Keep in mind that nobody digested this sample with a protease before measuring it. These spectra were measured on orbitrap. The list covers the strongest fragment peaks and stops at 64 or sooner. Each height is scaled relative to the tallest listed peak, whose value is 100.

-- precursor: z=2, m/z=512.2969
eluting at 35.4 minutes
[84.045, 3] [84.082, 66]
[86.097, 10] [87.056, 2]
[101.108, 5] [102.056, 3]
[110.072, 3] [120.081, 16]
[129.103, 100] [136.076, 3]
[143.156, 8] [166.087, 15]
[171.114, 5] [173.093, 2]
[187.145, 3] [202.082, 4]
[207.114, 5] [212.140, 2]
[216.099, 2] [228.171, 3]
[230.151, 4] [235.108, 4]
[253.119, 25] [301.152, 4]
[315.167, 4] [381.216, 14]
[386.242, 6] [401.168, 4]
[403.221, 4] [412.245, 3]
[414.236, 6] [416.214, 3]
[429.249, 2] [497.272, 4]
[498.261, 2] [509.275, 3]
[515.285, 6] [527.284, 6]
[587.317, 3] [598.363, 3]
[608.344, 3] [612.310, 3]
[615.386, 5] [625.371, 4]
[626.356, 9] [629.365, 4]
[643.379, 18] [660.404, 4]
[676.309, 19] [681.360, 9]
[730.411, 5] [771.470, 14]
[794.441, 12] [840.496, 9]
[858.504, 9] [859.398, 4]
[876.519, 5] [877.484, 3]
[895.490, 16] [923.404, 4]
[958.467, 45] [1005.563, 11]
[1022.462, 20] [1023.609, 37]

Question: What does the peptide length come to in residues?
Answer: The peptide has 9 residues.

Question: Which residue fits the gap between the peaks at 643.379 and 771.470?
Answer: A gap of 128.091 fits lysine (K), residue mass 128.095.

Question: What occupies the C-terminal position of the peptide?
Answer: F (phenylalanine).

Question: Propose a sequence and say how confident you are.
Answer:
1. KTLSNVKSF (confidence 99%)

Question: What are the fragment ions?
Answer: Imm-K-NH3 (84.082) | Imm-L/I (86.097) | Imm-N (87.056) | a1 (101.108) | Imm-F (120.081) | y1 (166.087) | b2-H2O (212.140) | b2 (230.151) | y2-H2O (235.108) | y2 (253.119) | internal SNV (301.152) | internal LSN (315.167) | y3 (381.216) | b7 2+ (386.242) | internal LSNV (414.236) | internal TLSN (416.214) | internal SNVK (429.249) | b5-NH3 (527.284) | a6 (615.386) | b6-H2O (625.371) | b6-NH3 (626.356) | b6 (643.379) | y6 (681.360) | b7 (771.470) | y7 (794.441) | b8-H2O (840.496) | b8 (858.504) | y8-H2O (877.484) | y8 (895.490)

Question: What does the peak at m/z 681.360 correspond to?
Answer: Assignment for m/z 681.360: y6, i.e. the last 6 residues (SNVKSF), charge 1+.

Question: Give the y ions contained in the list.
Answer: y1, y2, y3, y6, y7 and y8.